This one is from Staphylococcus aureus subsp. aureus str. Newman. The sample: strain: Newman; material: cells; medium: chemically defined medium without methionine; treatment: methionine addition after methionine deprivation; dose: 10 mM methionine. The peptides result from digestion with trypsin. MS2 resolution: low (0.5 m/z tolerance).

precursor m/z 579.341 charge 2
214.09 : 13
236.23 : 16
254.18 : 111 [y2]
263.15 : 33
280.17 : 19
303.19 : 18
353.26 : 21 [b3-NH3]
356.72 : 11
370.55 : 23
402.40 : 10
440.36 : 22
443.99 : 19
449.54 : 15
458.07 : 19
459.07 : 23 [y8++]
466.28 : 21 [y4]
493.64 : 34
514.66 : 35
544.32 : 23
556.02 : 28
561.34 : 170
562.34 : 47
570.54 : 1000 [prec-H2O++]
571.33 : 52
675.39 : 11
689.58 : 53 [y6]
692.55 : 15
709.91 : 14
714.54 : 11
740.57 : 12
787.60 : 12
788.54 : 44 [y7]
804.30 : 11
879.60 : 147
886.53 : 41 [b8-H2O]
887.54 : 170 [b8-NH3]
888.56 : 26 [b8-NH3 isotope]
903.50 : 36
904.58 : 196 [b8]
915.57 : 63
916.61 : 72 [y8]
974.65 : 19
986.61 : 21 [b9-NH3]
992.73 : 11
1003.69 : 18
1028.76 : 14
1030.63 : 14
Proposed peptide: QIQVGR(+10)PDVK(+8) [99%]
Modifications: a heavy SILAC label on R6 and a heavy SILAC label on K10; Elemental formula: C37[13C]12H86N10[15N]6O15; Monoisotopic mass: 1156.6683 Da; Cleavages seen: 5 of 9; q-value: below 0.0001; Stretches of unproven order: Q1-I2, G5-R6, P7-D8, V9-K10